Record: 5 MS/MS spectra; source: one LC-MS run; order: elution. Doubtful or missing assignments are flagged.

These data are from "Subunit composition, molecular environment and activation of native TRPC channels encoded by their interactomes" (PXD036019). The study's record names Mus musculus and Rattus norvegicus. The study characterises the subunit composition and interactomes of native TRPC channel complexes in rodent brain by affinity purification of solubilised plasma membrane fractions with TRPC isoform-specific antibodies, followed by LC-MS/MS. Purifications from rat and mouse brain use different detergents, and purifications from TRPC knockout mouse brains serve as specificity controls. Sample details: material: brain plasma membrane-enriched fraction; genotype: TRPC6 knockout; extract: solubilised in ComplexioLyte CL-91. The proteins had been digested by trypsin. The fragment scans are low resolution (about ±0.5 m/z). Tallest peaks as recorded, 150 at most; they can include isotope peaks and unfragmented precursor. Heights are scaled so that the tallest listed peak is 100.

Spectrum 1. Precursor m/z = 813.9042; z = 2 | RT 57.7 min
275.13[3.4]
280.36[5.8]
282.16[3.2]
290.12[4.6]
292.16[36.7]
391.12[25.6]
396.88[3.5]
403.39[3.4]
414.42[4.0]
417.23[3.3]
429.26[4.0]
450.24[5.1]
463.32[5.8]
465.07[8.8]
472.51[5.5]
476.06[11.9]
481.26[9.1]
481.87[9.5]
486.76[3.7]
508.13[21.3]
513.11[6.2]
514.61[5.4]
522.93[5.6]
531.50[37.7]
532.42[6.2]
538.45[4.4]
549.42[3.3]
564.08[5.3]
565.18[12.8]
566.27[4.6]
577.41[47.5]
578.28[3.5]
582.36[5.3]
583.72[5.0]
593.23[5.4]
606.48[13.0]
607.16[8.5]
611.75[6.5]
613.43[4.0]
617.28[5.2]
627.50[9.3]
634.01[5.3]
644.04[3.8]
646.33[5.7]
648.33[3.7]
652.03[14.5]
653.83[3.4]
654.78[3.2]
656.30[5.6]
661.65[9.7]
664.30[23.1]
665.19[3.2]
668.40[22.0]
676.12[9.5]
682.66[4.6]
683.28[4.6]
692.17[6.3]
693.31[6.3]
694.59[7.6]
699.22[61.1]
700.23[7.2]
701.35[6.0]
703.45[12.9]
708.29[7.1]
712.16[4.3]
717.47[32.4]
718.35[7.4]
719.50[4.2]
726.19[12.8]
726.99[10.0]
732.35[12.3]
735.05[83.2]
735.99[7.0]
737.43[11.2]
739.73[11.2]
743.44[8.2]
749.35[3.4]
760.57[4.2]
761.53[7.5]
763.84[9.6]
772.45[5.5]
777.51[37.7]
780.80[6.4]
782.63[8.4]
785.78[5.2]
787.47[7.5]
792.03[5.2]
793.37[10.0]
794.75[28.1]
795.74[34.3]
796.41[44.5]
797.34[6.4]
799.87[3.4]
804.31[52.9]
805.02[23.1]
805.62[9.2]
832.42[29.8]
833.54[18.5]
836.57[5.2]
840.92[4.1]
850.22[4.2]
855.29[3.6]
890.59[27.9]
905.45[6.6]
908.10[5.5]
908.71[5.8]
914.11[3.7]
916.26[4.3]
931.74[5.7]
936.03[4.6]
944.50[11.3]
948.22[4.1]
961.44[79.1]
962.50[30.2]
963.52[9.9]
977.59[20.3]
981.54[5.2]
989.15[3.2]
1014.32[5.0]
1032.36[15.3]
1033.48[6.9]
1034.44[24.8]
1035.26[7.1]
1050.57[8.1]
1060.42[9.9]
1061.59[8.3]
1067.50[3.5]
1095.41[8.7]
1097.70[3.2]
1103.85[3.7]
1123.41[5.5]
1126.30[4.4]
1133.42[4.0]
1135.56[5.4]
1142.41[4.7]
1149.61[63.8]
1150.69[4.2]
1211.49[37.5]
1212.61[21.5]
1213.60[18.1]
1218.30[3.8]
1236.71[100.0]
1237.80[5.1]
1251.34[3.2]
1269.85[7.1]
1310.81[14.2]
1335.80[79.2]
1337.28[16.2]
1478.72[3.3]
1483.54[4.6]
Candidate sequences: {"YQVSDGSLTVTSVS(+27.99)R": "55%", "YQVSDGSLTVTS(+27.99)VSR": "25%", "YQVSDGSLTVT(+27.99)SVSR": "10%"}
Assigned peaks (top candidate): 1236.71 y(12), 1335.80 y(13), 1149.61 y(11), 577.41 y(5), 777.51 y(7), 292.16 b(2), 832.42 b(8)-H2O, 890.59 y(8), 805.02 p-H2O^2, 668.40 y(13)^2, 977.59 y(9), 833.54 b(8)-H2O M+1, 737.43 b(7), 1050.57 b(10), 450.24 a(4), 1237.80 y(12) M+1, 1150.69 y(11) M+1, 578.28 y(5) M+1, 275.13 b(2)-NH3

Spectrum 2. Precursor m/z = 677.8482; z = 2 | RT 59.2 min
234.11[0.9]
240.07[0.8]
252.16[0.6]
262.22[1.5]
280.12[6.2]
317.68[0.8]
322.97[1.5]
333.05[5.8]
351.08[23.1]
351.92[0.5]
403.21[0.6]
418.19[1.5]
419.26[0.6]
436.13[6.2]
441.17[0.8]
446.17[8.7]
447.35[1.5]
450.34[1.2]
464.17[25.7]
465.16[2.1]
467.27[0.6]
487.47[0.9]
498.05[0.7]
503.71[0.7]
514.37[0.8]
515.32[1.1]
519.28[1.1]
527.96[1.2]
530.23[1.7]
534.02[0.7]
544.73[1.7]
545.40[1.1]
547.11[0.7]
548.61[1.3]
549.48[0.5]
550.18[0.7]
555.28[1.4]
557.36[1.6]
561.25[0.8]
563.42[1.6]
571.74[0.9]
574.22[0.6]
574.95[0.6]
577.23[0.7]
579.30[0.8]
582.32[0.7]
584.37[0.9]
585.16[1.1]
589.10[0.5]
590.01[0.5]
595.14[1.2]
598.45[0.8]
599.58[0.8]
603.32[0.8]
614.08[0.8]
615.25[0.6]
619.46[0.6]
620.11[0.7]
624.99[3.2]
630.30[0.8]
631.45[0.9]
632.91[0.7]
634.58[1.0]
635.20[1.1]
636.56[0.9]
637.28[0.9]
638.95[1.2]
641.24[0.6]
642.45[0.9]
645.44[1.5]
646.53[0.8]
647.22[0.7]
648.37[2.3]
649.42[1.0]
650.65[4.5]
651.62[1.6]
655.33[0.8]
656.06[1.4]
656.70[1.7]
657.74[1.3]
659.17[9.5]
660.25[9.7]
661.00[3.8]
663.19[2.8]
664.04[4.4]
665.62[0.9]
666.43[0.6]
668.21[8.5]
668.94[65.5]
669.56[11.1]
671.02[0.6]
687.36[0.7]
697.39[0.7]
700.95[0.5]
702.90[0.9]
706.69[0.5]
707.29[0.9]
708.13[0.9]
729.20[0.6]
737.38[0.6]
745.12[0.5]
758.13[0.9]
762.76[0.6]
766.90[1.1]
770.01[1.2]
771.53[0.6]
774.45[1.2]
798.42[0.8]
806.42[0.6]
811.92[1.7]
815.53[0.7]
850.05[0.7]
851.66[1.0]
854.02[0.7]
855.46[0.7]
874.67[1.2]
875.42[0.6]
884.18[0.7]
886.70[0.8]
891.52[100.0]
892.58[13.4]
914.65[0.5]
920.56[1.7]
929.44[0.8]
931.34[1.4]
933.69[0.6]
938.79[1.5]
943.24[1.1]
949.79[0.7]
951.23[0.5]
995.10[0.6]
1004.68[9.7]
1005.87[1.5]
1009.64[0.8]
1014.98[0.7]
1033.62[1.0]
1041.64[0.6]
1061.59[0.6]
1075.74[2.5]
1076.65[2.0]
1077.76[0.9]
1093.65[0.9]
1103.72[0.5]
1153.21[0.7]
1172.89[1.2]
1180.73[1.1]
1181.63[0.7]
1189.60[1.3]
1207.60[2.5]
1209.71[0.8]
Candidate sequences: {"(+27.99)-HNALPSGSLQFR": "85%", "none of these": "15%"}
Order not fixed by the main ion series: H1-N2, P5-S6, S8-R12
Assigned peaks: 891.52 y(8), 668.94 p-H2O^2, 464.17 b(4), 351.08 b(3), 892.58 y(8) M+1, 1004.68 y(9), 446.17 b(4)-H2O, 436.13 a(4), 280.12 b(2), 333.05 b(3)-H2O, 650.65 y(5), 1075.74 y(10), 648.37 b(6), 465.16 b(4) M+1, 1076.65 y(10) M+1, 651.62 y(5) M+1, 447.35 b(4)-H2O M+1, 1005.87 y(9) M+1, 649.42 b(6) M+1, 351.92 b(3) M+1

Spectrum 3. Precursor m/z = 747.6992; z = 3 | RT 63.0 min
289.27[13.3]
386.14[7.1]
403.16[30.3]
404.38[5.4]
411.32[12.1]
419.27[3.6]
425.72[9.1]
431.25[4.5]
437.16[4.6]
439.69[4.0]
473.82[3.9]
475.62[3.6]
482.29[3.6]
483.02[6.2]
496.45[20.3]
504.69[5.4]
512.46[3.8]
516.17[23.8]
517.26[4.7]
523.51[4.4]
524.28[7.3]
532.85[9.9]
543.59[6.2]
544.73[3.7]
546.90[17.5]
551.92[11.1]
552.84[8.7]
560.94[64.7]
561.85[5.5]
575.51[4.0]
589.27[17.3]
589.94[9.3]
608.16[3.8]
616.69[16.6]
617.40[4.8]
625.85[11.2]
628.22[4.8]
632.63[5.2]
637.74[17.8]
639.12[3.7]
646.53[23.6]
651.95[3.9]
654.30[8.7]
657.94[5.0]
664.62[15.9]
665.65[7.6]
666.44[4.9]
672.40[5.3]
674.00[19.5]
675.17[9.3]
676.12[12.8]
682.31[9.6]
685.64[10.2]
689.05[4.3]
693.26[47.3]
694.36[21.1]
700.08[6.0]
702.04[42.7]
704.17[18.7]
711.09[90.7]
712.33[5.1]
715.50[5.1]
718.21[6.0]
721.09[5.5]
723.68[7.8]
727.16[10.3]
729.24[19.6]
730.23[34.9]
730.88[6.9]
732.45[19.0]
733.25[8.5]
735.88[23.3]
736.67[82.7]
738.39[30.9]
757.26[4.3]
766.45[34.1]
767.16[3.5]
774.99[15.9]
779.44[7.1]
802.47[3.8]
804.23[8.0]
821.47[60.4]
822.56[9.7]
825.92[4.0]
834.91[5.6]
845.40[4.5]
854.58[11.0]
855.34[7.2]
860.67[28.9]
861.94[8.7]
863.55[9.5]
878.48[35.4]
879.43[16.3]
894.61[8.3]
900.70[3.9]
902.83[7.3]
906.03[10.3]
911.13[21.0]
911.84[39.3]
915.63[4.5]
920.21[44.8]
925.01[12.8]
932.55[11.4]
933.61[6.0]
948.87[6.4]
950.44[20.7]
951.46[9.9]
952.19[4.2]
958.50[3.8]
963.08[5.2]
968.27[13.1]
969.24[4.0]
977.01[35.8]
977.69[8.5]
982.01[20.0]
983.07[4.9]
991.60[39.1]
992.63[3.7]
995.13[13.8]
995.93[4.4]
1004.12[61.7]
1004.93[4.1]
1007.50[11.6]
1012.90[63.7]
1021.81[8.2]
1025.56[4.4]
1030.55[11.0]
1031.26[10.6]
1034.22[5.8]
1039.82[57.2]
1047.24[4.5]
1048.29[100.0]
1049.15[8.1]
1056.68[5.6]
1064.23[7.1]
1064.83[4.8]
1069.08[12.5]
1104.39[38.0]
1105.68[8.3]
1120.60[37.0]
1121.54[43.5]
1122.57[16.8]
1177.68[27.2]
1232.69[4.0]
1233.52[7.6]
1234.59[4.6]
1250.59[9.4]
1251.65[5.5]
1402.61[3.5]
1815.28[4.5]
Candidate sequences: {"SGS(+79.97)IVELLAGGGSSC(+57.02)SPVLSRK": "20%", "S(+79.97)GSIVELLAGGGSSC(+57.02)SPVLSRK": "10%", "none of these": "70%"}
Assigned peaks (top candidate): 1048.29 b(21)^2, 560.94 y(10)^2 or b(12)^2, 1121.54 b(12), 1120.60 y(10), 766.45 b(7), 738.39 y(15)^2, 1177.68 y(11), 646.53 y(13)^2, 950.44 b(9), 589.27 y(11)^2, 1122.57 b(12) M+1, 1007.50 b(10), 932.55 b(9)-H2O, 532.85 b(11)^2, 951.46 b(9) M+1, 682.31 y(14)^2 or y(6)-NH3, 524.28 b(5), 933.61 b(9)-H2O M+1, 512.46 b(12)-H3PO4^2

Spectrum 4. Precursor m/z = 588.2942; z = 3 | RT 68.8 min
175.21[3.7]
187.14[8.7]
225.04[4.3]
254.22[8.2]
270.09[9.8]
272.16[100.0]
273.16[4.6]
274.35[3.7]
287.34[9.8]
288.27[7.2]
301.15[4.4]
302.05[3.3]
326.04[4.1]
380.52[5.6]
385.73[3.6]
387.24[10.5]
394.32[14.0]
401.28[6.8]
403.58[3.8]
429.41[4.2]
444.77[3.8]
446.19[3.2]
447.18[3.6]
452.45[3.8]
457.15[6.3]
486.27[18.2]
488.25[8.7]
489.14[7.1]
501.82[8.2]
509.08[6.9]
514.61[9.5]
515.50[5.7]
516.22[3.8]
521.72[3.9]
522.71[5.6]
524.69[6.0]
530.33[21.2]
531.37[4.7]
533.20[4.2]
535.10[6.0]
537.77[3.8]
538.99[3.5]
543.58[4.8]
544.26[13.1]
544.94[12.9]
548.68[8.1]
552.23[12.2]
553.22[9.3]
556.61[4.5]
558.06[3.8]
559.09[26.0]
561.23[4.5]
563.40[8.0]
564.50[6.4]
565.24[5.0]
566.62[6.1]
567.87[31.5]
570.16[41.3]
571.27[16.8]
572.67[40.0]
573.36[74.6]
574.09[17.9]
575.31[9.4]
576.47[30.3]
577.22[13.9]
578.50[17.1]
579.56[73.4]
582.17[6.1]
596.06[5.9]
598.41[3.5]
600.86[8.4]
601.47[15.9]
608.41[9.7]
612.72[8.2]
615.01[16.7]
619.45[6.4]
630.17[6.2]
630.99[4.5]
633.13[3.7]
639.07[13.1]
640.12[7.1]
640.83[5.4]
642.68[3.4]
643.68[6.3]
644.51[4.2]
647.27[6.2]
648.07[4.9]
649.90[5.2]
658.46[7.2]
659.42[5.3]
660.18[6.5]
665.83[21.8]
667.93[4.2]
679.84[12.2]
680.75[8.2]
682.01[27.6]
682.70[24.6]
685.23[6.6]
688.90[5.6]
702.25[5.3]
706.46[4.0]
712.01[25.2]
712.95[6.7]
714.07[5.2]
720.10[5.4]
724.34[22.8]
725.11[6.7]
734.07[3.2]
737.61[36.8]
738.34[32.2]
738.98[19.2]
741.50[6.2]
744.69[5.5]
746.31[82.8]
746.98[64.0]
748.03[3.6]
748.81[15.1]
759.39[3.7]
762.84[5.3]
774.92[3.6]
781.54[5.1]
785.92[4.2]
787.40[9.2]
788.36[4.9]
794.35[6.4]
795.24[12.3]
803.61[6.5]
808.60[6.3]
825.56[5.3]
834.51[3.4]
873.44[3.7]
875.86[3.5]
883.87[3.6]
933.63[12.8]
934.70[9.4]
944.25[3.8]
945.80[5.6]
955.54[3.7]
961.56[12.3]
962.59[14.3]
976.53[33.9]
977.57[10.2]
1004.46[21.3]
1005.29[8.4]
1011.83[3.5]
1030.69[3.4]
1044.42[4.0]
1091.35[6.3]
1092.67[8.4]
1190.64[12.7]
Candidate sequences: no confident match

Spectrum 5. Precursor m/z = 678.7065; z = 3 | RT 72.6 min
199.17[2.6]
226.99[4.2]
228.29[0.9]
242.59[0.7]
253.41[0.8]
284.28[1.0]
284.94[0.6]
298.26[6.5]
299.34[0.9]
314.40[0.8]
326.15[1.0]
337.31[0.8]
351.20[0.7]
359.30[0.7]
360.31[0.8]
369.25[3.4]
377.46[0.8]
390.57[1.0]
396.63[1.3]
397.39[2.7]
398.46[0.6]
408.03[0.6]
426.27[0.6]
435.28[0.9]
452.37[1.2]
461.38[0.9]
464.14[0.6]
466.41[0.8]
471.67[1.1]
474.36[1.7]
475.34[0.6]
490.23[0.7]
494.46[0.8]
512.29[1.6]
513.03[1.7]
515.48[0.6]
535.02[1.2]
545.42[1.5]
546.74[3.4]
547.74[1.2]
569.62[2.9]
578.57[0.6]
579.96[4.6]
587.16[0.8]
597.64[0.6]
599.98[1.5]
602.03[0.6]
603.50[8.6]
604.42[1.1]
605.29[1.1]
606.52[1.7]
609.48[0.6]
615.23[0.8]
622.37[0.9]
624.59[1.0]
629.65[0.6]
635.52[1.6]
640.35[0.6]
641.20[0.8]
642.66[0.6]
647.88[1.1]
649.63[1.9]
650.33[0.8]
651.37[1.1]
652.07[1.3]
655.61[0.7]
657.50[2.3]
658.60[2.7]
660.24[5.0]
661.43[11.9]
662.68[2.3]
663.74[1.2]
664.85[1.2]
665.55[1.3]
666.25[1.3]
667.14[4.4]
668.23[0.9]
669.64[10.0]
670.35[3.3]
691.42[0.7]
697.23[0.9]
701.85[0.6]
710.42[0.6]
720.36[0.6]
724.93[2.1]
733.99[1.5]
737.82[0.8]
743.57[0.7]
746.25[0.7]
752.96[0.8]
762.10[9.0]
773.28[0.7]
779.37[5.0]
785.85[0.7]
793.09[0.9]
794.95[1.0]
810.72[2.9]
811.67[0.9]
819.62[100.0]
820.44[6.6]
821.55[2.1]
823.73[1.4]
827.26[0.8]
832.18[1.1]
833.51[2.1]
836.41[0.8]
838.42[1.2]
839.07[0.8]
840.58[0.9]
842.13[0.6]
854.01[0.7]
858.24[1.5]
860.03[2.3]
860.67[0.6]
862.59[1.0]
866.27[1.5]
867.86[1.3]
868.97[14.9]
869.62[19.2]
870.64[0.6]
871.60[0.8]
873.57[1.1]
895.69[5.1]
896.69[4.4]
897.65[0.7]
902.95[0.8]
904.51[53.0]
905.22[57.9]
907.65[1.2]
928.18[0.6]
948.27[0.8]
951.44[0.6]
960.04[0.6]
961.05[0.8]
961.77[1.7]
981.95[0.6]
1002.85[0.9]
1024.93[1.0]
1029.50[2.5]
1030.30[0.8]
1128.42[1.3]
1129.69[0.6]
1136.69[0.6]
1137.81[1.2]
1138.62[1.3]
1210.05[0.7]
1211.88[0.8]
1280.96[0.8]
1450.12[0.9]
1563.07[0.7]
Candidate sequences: {"ILAVN(+0.98)GQSIINMPHADIVK": "55%", "ILAVNGQSIIN(+0.98)MPHADIVK": "40%"}
Assigned peaks (top candidate): 819.62 y(15)^2, 904.51 y(17)^2, 868.97 y(16)^2, 669.64 y(12)^2, 762.10 y(14)^2, 603.50 y(17)^3, 298.26 b(3), 779.37 y(7), 579.96 y(16)^3, 226.99 b(2), 546.74 y(15)^3, 369.25 a(4), 397.39 b(4), 860.03 y(16)-H2O^2, 398.46 b(4) M+1